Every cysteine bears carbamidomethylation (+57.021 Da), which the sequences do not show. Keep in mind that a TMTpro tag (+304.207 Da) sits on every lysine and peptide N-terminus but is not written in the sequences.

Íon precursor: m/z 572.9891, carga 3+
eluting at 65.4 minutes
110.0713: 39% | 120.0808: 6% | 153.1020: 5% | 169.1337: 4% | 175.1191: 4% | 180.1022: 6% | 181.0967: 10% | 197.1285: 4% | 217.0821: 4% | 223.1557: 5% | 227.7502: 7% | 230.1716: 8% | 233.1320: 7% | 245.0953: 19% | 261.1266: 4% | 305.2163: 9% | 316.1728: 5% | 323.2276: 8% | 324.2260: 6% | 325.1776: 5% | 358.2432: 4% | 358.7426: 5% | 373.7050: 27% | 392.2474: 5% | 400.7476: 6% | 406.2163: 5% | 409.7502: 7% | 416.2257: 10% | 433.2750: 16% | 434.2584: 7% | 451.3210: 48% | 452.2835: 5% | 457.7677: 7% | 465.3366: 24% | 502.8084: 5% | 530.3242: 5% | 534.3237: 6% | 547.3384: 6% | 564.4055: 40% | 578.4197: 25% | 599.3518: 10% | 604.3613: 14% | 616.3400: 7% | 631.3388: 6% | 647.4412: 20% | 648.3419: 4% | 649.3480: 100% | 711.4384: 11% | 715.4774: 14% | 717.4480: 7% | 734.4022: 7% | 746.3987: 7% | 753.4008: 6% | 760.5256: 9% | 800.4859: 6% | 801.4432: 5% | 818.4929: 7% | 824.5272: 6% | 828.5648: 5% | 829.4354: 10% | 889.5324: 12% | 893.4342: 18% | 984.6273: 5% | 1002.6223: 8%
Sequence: QTDPM[Oxidation]IM[Oxidation]LK
Certainty: almost certain, 99%
PTMs: oxidation on M5 and oxidation on M7
Molecular formula: C62[13C]14H131N13[15N]4O22S2
Theoretical neutral mass: 1715.9447 Da
Error: +0.4 ppm
Explained intensity: 42%
Bonds covered: 8 of 8
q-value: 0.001
Species: Homo sapiens
Neutral mass: 1715.945 Da
Marked peaks:
110.0713: 39% n/a | 120.0808: 6% n/a | 153.1020: 5% n/a | 169.1337: 4% n/a | 175.1191: 4% n/a | 180.1022: 6% n/a | 181.0967: 10% n/a | 197.1285: 4% n/a | 217.0821: 4% n/a | 223.1557: 5% n/a | 227.7502: 7% n/a | 230.1716: 8% n/a | 233.1320: 7% n/a | 245.0953: 19% n/a | 261.1266: 4% n/a | 305.2163: 9% tag ion | 316.1728: 5% n/a | 323.2276: 8% n/a | 324.2260: 6% n/a | 325.1776: 5% n/a | 358.2432: 4% n/a | 358.7426: 5% n/a | 373.7050: 27% n/a | 392.2474: 5% n/a | 400.7476: 6% n/a | 406.2163: 5% n/a | 409.7502: 7% n/a | 416.2257: 10% n/a | 433.2750: 16% b1 | 434.2584: 7% n/a | 451.3210: 48% y1 | 452.2835: 5% n/a | 457.7677: 7% n/a | 465.3366: 24% n/a | 502.8084: 5% n/a | 530.3242: 5% n/a | 534.3237: 6% b2 | 547.3384: 6% n/a | 564.4055: 40% y2 | 578.4197: 25% n/a | 599.3518: 10% n/a | 604.3613: 14% n/a | 616.3400: 7% n/a | 631.3388: 6% b3-H2O | 647.4412: 20% y3-CH4SO | 648.3419: 4% n/a | 649.3480: 100% b3 | 711.4384: 11% y3 | 715.4774: 14% n/a | 717.4480: 7% n/a | 734.4022: 7% n/a | 746.3987: 7% b4 | 753.4008: 6% n/a | 760.5256: 9% y4-CH4SO | 800.4859: 6% n/a | 801.4432: 5% n/a | 818.4929: 7% n/a | 824.5272: 6% y4 | 828.5648: 5% n/a | 829.4354: 10% b5-CH4SO | 889.5324: 12% n/a | 893.4342: 18% b5 | 984.6273: 5% n/a | 1002.6223: 8% n/a

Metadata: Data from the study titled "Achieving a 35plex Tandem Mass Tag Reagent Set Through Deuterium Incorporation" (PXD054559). The sample under study is from Homo sapiens. The sample: material: cells. The proteins had been digested by trypsin. Acquired with HCD fragmentation.